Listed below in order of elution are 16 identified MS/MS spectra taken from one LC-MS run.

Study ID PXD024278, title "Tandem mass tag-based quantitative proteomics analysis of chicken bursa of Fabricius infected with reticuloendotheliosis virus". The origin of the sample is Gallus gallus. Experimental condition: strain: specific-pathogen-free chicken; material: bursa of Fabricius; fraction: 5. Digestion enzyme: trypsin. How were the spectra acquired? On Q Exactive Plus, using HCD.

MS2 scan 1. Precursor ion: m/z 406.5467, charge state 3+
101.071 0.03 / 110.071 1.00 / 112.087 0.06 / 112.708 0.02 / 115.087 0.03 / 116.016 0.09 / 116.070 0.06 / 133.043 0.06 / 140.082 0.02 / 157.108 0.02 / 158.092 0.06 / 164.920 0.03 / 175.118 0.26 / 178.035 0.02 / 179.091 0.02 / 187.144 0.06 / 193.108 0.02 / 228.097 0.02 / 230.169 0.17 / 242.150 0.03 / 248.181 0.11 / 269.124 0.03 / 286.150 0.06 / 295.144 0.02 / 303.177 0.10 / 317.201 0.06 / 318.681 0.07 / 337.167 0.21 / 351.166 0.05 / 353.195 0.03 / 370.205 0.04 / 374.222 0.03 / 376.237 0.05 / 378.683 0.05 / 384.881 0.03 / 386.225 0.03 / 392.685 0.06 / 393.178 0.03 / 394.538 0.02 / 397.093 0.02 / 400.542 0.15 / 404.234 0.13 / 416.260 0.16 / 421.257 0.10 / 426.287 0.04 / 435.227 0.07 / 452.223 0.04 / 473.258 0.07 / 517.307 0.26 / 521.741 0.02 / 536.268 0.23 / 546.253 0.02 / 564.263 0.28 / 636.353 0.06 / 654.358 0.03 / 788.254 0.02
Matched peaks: {"175.118": "y1", "303.177": "y2", "416.260": "y3", "517.307": "y4", "317.201": "b1", "404.234": "b2", "564.263": "b3", "351.166": "b4++", "157.108": "y1-H2O", "158.092": "y1-NH3", "286.150": "y2-NH3", "636.353": "y5-H2O", "318.681": "y5-H2O++", "386.225": "b2-H2O", "546.253": "b3-H2O", "392.685": "b5-H2O++", "376.237": "a2", "536.268": "a3", "400.542": "p-H2O+++", "242.150": "internal-IQ", "101.071": "immonium Q", "110.071": "immonium H", "112.087": "immonium R-NH3", "133.043": "immonium C(cam)", "230.169": "tag ion"}
Peptide: (tmt)-SSC(cam)HTIQR 99%
Order not fixed by the main ion series: none

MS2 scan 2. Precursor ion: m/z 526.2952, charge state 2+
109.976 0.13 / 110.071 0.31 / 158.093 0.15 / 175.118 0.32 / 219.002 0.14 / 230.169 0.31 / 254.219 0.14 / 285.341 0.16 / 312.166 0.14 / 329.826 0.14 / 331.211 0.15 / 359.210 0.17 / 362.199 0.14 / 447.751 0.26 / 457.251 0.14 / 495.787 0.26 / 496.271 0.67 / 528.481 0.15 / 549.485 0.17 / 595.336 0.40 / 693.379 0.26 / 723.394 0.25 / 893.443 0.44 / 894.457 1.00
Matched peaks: {"175.118": "y1", "457.251": "y4", "693.379": "y6", "359.210": "b1", "496.271": "b2", "595.336": "b3", "723.394": "b4", "362.199": "b4++", "158.093": "y1-NH3", "312.166": "y3-NH3", "331.211": "a1", "110.071": "immonium H", "230.169": "tag ion"}
Peptide: (tmt)-EHVQGPR 95%
Order not fixed by the main ion series: G5-P6

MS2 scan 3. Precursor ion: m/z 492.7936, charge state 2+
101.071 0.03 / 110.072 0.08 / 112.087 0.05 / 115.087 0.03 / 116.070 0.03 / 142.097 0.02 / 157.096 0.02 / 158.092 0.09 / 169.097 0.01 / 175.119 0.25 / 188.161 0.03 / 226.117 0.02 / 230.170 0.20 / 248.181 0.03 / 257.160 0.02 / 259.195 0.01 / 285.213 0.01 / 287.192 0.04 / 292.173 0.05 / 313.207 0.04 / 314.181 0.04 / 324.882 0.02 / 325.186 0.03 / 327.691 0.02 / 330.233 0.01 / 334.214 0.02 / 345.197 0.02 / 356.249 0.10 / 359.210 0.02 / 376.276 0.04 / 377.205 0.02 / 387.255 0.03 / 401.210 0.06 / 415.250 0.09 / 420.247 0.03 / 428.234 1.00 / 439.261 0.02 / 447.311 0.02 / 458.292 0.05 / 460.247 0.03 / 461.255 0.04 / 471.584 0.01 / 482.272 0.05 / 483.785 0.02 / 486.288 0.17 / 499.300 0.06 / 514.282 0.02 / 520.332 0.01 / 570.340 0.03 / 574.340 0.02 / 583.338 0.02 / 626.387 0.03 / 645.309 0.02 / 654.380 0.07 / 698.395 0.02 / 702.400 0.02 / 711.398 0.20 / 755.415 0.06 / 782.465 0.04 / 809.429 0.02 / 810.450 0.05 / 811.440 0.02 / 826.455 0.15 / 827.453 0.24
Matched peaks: {"175.119": "y1", "499.300": "y5", "570.340": "y6", "698.395": "y7", "287.192": "b1", "415.250": "b2", "486.288": "b3", "583.338": "b4", "654.380": "b5", "711.398": "b6", "158.092": "y1-NH3", "257.160": "y2-NH3", "314.181": "y3-NH3", "482.272": "y5-NH3", "259.195": "a1", "387.255": "a2", "458.292": "a3", "626.387": "a5", "483.785": "p-H2O++", "226.117": "internal-PAG", "325.186": "internal-PAGV", "101.071": "immonium Q", "112.087": "immonium R-NH3", "230.170": "tag ion"}
Peptide: (tmt)-GQAPAGVR 99%
Order not fixed by the main ion series: none

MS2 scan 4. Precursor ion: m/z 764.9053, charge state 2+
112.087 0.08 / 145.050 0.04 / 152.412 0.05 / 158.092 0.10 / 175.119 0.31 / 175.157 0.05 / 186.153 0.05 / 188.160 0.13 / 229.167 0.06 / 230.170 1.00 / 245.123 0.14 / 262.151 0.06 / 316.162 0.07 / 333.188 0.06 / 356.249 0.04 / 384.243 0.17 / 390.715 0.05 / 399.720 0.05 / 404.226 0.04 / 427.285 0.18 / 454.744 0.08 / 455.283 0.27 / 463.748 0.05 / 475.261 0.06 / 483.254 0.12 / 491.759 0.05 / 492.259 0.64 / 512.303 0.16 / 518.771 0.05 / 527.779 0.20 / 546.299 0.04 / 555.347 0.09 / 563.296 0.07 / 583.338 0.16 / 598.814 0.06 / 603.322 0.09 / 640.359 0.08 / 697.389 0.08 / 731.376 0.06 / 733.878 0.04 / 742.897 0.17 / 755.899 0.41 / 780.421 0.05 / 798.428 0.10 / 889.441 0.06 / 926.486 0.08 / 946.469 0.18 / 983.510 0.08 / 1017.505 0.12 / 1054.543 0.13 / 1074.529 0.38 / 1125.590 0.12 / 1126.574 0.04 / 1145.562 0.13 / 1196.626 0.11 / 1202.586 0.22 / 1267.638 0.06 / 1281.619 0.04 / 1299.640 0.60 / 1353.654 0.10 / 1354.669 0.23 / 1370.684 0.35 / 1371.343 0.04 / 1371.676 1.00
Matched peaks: {"175.119": "y1", "262.151": "y2", "333.188": "y3", "404.226": "y4", "475.261": "y5", "546.299": "y6", "603.322": "y7", "731.376": "y8", "889.441": "y10", "946.469": "y11", "1017.505": "y12", "1074.529": "y13", "1145.562": "y14", "1202.586": "y15", "384.243": "b2", "455.283": "b3", "512.303": "b4", "583.338": "b5", "640.359": "b6", "697.389": "b7", "798.428": "b8", "926.486": "b9", "983.510": "b10", "1054.543": "b11", "1125.590": "b12", "1196.626": "b13", "1354.669": "b15", "158.092": "y1-NH3", "245.123": "y2-NH3", "316.162": "y3-NH3", "780.421": "b8-H2O", "356.249": "a2", "427.285": "a3", "555.347": "a5", "755.899": "p-H2O++", "112.087": "immonium R-NH3", "230.170": "tag ion"}
Peptide: (tmt)-PGAGAGGTQGAAAASR 90%
Order not fixed by the main ion series: none

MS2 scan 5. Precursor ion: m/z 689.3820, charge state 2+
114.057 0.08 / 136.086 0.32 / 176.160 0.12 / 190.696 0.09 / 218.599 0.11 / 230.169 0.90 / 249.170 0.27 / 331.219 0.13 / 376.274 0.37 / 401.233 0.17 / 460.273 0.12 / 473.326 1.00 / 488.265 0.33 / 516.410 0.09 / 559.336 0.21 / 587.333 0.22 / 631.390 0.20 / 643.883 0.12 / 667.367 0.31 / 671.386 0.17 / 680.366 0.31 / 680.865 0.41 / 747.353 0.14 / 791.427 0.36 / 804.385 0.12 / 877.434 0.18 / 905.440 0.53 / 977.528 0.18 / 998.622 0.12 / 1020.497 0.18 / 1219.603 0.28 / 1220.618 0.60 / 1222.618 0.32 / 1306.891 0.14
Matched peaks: {"376.274": "y1", "473.326": "y2", "631.390": "y4", "791.427": "y5", "977.528": "y7", "401.233": "b2", "488.265": "b3", "587.333": "b4", "804.385": "b6", "905.440": "b7", "460.273": "a3", "559.336": "a4", "877.434": "a7", "680.865": "p-NH3++", "230.169": "tag ion"}
Peptide: (tmt)-GNSVC(cam)GTPK(tmt) 99%
Order not fixed by the main ion series: G1-N2

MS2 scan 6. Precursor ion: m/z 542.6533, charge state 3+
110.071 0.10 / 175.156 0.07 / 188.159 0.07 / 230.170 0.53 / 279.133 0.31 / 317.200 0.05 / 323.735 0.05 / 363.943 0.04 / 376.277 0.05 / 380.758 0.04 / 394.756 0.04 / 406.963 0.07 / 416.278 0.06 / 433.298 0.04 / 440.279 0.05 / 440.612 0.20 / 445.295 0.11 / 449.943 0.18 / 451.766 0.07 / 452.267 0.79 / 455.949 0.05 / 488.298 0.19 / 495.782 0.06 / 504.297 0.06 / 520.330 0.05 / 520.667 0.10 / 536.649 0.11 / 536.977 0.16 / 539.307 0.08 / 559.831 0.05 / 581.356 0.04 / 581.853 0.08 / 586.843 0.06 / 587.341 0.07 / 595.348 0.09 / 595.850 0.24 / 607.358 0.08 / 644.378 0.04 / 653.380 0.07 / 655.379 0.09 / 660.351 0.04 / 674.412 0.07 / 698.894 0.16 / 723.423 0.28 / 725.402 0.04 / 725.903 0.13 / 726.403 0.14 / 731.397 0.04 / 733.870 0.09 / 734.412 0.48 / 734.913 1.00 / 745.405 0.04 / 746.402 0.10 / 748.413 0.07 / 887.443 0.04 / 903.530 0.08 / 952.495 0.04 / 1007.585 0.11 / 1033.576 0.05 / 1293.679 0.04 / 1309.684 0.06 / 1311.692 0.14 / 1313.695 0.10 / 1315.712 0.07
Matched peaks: {"279.133": "y2", "723.423": "y4", "952.495": "y6", "655.379": "y7++", "317.200": "b1", "394.756": "b3++", "903.530": "b4", "452.267": "b4++", "495.782": "b5++", "674.412": "b6++", "536.649": "p-H2O+++", "536.977": "p-NH3+++", "230.170": "tag ion"}
Peptide: (tmt)-SK(tmt)NDSK(tmt)PY 99%
Order not fixed by the main ion series: P7-Y8

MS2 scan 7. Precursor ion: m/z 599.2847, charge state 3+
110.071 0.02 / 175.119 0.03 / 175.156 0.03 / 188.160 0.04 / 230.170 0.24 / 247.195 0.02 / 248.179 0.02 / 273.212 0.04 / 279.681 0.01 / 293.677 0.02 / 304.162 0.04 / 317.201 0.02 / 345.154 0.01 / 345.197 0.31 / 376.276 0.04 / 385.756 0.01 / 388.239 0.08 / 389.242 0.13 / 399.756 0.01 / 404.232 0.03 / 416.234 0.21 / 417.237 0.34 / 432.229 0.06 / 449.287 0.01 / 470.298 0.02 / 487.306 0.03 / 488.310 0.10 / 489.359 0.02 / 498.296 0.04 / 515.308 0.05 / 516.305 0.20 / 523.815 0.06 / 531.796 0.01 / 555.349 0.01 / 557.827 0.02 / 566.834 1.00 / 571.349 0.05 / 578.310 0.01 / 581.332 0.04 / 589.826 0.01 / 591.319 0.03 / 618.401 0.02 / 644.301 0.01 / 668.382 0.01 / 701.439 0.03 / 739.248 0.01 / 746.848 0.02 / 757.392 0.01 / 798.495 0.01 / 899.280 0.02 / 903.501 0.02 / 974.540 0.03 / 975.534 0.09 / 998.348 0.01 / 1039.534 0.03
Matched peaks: {"175.119": "y1", "304.162": "y2", "739.248": "y5", "899.280": "y6", "998.348": "y7", "293.677": "b3++", "798.495": "b5", "399.756": "b5++", "449.287": "b6++", "746.848": "b10++", "668.382": "b4-NH3", "230.170": "tag ion"}
Peptide: (tmt)-RAEVLVC(cam)C(cam)C(cam)DER 90%
Order not fixed by the main ion series: R1-E3, V4-L5, C8-D10

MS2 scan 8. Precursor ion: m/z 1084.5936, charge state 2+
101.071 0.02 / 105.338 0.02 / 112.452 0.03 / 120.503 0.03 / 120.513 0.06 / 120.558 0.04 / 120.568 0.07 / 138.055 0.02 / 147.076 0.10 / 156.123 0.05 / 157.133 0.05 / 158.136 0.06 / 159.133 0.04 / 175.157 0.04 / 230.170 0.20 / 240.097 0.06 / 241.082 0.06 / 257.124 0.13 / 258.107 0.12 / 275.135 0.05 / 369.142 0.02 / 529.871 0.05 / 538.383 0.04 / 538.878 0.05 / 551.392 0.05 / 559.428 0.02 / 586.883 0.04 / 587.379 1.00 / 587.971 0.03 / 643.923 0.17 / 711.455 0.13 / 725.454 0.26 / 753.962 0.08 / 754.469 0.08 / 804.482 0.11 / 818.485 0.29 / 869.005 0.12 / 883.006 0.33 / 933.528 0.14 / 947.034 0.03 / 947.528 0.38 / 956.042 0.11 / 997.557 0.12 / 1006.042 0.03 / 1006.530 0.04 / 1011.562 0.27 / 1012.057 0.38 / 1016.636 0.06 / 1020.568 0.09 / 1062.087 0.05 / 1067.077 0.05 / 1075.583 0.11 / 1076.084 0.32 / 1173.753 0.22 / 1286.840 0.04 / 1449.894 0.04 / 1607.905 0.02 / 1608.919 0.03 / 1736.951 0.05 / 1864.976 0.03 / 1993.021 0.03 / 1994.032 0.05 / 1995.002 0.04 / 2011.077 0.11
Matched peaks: {"147.076": "y1", "275.135": "y2", "1173.753": "b4", "1286.840": "b5", "1449.894": "b6", "725.454": "b6++", "753.962": "b7++", "818.485": "b8++", "883.006": "b9++", "947.528": "b10++", "1011.562": "b11++", "257.124": "y2-H2O", "258.107": "y2-NH3", "559.428": "a1", "1075.583": "p-H2O++", "1076.084": "p-NH3++", "101.071": "immonium Q", "230.170": "tag ion", "754.469": "b7++ M+1", "1012.057": "b11++ M+1"}
Peptide: (tmt)-K(tmt)K(tmt)NDIYGEEEQQ 99%
Order not fixed by the main ion series: K1-D4

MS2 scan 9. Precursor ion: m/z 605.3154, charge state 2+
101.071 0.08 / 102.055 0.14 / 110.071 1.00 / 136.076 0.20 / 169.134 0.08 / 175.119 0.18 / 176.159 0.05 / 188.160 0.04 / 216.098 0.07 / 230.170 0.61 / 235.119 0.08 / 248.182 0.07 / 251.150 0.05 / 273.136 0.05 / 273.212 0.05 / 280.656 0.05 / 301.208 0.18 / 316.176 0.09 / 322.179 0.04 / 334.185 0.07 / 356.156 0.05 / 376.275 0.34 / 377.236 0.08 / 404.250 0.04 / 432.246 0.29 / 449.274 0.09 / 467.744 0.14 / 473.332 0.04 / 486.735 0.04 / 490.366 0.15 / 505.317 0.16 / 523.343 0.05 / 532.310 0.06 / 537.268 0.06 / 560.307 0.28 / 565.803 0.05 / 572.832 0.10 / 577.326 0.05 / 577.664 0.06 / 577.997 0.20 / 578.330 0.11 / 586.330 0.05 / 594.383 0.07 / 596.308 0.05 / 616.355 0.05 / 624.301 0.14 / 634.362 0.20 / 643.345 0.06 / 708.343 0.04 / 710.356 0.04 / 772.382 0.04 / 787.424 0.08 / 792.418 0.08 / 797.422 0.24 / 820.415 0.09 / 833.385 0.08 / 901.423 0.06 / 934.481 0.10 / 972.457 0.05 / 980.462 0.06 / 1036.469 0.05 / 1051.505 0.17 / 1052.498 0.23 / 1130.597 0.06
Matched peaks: {"175.119": "y1", "586.330": "y5", "833.385": "y7", "377.236": "b1", "537.268": "b2", "624.301": "b3", "820.415": "b5", "596.308": "p-H2O++", "101.071": "immonium Q", "230.170": "tag ion"}
Peptide: (tmt)-FC(cam)SPVSQR 90%
Order not fixed by the main ion series: P4-V5, S6-Q7
Looks chimeric with: (tmt)-AMQM(ox)EEALHPVHYEEK(tmt)/4 at m/z 604.81, with y1 376.275, b2 432.246, y2 505.317, b3 560.307, y3 634.362, y4 797.422, y5 934.481, y7 1130.597

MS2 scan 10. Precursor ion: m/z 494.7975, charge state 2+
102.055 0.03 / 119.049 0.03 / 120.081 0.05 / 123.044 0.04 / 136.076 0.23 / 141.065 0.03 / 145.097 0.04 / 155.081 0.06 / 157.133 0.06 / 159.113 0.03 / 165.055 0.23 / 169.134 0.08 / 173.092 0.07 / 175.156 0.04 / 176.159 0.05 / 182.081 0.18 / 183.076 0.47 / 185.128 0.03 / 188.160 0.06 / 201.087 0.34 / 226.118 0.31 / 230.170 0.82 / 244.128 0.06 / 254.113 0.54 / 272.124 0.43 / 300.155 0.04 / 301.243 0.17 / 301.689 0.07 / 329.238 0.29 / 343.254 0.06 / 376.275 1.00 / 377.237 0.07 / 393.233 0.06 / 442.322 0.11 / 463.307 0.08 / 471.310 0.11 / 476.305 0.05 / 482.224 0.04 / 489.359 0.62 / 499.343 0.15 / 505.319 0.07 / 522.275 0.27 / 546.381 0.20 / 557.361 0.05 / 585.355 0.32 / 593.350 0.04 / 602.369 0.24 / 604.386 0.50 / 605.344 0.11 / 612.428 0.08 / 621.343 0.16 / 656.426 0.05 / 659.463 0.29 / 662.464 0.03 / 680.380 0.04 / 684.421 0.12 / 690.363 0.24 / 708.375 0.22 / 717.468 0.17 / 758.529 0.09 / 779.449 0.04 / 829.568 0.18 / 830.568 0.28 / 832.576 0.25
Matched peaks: {"376.275": "y1", "489.359": "y2", "604.386": "y3", "717.468": "y4", "201.087": "b2", "272.124": "b3", "183.076": "b2-H2O", "254.113": "b3-H2O", "482.224": "b5-H2O", "173.092": "a2", "244.128": "a3", "300.155": "internal-ALD", "230.170": "tag ion"}
Peptide: (ac)-GTALDIK(tmt) 99%
Order not fixed by the main ion series: G1-T2

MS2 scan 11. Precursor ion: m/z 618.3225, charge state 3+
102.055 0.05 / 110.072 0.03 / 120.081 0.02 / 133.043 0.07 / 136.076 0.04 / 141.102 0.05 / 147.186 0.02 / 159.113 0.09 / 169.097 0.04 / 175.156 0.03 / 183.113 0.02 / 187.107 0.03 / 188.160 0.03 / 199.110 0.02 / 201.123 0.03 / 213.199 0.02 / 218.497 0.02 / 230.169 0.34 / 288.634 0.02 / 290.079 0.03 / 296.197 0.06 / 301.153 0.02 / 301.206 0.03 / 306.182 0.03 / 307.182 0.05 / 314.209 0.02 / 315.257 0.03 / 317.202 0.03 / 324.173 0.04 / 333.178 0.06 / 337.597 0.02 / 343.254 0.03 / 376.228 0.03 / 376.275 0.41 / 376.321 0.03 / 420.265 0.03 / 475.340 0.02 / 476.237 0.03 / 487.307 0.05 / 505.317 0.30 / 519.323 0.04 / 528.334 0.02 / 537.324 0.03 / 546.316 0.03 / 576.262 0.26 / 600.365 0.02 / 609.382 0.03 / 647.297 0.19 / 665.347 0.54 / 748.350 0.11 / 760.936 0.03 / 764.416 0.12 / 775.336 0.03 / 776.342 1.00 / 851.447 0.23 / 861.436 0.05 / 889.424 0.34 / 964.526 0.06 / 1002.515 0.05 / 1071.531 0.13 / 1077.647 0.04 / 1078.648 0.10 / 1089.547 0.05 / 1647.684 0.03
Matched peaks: {"376.275": "y1", "505.317": "y2", "665.347": "y3", "333.178": "y3++", "764.416": "y4", "851.447": "y5", "964.526": "y6", "301.206": "b1", "576.262": "b3", "647.297": "b4", "776.342": "b5", "889.424": "b6", "1002.515": "b7", "1089.547": "b8", "487.307": "y2-H2O", "324.173": "y3-H2O++", "1071.531": "b8-H2O", "748.350": "a5", "861.436": "a6", "159.113": "internal-SV-CO", "169.097": "internal-SV-H2O", "183.113": "internal-LS-H2O", "187.107": "internal-SV", "201.123": "internal-LS", "290.079": "internal-C(cam)E", "296.197": "internal-ILS-H2O", "314.209": "internal-ILS", "102.055": "immonium E", "133.043": "immonium C(cam)", "230.169": "tag ion"}
Peptide: (tmt)-AC(cam)DAEILSVC(cam)EK(tmt) 99%
Order not fixed by the main ion series: C2-D3

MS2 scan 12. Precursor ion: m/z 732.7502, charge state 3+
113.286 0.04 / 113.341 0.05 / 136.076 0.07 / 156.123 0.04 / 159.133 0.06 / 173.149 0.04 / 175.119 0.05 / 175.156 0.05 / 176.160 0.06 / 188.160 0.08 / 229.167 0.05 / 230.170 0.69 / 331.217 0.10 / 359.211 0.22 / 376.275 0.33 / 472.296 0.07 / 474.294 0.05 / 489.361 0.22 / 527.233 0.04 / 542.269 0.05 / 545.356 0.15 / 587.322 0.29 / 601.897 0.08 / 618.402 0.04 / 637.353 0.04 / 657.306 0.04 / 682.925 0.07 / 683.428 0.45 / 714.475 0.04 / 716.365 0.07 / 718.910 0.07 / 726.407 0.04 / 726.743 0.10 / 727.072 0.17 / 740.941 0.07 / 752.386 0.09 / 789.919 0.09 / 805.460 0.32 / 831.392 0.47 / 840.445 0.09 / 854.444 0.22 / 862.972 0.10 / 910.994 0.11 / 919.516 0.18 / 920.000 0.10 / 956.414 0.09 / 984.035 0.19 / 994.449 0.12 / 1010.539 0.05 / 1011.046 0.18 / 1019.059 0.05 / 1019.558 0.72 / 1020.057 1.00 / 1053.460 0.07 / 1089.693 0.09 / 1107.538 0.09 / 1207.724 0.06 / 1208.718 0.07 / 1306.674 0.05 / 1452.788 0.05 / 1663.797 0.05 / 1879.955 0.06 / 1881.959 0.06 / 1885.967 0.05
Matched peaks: {"376.275": "y1", "489.361": "y2", "618.402": "y3", "1089.693": "y5", "545.356": "y5++", "601.897": "y6++", "683.428": "y7++", "740.941": "y8++", "805.460": "y9++", "862.972": "y10++", "919.516": "y11++", "359.211": "b1", "472.296": "b2", "587.322": "b3", "716.365": "b4", "831.392": "b5", "994.449": "b6", "1107.538": "b7", "789.919": "b9++", "854.444": "b10++", "910.994": "b11++", "331.217": "a1", "726.743": "p-H2O+++", "727.072": "p-NH3+++", "136.076": "immonium Y", "230.170": "tag ion"}
Peptide: (tmt)-ELDEDYIK(tmt)NELK(tmt) 99%
Order not fixed by the main ion series: K8-N9

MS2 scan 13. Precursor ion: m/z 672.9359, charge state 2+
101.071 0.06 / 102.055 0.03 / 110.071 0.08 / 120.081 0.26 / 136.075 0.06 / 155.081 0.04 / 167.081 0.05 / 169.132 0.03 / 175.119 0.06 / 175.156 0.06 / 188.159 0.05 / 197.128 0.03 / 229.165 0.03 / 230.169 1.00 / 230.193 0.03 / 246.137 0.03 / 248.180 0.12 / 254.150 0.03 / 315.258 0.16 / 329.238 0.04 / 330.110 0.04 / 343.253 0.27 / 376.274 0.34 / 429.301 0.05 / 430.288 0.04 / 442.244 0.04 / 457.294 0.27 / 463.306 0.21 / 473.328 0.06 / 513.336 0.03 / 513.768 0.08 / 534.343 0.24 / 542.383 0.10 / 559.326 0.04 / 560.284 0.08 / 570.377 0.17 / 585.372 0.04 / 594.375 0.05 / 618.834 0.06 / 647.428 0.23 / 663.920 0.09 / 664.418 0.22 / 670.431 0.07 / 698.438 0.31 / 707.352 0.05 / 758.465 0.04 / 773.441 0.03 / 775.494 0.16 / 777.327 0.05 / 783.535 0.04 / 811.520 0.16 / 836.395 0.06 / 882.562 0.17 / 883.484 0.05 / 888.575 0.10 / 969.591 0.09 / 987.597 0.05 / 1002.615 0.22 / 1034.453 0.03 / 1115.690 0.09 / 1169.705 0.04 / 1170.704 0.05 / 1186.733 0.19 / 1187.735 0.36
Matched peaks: {"376.274": "y1", "463.306": "y2", "534.343": "y3", "647.428": "y4", "888.575": "y6", "1002.615": "y7", "343.253": "b1", "457.294": "b2", "570.377": "b3", "698.438": "b4", "811.520": "b5", "882.562": "b6", "969.591": "b7", "758.465": "y5-NH3", "315.258": "a1", "429.301": "a2", "542.383": "a3", "664.418": "p-NH3++", "101.071": "immonium Q", "230.169": "tag ion"}
Peptide: (tmt)-LNLQLASK(tmt) 99%
Order not fixed by the main ion series: none

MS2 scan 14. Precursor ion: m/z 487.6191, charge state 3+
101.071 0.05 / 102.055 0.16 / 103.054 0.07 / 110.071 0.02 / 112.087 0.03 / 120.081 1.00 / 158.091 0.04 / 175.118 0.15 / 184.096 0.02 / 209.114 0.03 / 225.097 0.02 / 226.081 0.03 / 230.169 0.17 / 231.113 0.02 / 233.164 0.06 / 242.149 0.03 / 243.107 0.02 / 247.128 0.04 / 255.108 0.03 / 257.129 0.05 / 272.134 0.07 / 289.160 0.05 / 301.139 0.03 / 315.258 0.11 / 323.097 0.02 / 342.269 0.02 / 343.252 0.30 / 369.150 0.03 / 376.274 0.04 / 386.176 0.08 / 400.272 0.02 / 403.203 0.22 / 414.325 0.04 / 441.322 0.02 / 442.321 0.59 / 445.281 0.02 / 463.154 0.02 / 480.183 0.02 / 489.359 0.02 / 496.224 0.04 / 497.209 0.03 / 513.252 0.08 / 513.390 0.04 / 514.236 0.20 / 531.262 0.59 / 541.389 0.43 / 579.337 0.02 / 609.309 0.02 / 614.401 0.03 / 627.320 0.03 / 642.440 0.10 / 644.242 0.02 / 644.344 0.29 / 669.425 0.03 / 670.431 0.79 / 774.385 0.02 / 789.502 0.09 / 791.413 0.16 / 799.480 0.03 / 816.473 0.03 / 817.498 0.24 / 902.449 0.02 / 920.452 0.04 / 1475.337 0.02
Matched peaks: {"175.118": "y1", "289.160": "y2", "403.203": "y3", "531.262": "y4", "644.344": "y5", "791.413": "y6", "920.452": "y7", "343.252": "b1", "442.321": "b2", "541.389": "b3", "670.431": "b4", "817.498": "b5", "158.091": "y1-NH3", "272.134": "y2-NH3", "386.176": "y3-NH3", "513.252": "y4-H2O", "514.236": "y4-NH3", "627.320": "y5-NH3", "774.385": "y6-NH3", "902.449": "y7-H2O", "799.480": "b5-H2O", "315.258": "a1", "414.325": "a2", "513.390": "a3", "642.440": "a4", "789.502": "a5", "242.149": "internal-LQ", "243.107": "internal-QN", "101.071": "immonium Q", "102.055": "immonium E", "112.087": "immonium R-NH3", "120.081": "immonium F", "230.169": "tag ion"}
Peptide: (tmt)-IVVEFLQNNR 99%
Order not fixed by the main ion series: none

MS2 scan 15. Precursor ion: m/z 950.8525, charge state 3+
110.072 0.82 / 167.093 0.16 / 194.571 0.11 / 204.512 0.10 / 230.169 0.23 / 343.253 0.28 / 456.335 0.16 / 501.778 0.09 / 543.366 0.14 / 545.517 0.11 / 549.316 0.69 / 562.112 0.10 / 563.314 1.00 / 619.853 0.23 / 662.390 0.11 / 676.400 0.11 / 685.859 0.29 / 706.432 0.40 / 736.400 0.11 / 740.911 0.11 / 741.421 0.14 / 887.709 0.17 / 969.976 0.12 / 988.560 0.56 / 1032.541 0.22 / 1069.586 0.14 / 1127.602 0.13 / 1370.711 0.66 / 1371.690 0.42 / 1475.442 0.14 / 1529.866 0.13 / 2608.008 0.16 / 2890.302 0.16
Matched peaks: {"662.390": "y6", "1032.541": "y9", "1370.711": "y13", "685.859": "y13++", "343.253": "b1", "456.335": "b2", "543.366": "b3", "706.432": "b4", "988.560": "b8", "563.314": "b9++", "619.853": "b10++", "676.400": "b11++", "740.911": "b12++", "110.072": "immonium H", "230.169": "tag ion"}
Peptide: (tmt)-LLSYPGAGHLIEPPGSPLC(cam)SISSLR 90%
Order not fixed by the main ion series: P5-G8, P13-S16, P17-C19, S20-R25

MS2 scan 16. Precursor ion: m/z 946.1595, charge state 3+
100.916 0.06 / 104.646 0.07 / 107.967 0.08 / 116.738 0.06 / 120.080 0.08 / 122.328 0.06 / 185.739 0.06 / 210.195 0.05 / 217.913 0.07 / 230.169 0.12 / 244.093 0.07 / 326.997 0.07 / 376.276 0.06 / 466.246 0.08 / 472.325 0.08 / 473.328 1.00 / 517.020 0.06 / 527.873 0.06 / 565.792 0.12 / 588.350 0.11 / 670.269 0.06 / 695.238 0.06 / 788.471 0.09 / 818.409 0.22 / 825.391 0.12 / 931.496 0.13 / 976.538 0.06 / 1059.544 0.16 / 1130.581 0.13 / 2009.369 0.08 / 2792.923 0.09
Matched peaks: {"376.276": "y1", "473.328": "y2", "588.350": "y3", "788.471": "y5", "818.409": "b6", "931.496": "b7", "1059.544": "b8", "1130.581": "b9", "244.093": "internal-EN", "120.080": "immonium F", "230.169": "tag ion"}
Peptide: (tmt)-TASAEEIQAFENELSQASIDPK(tmt) 90%
Order not fixed by the main ion series: T1-E6, F10-A17, S18-I19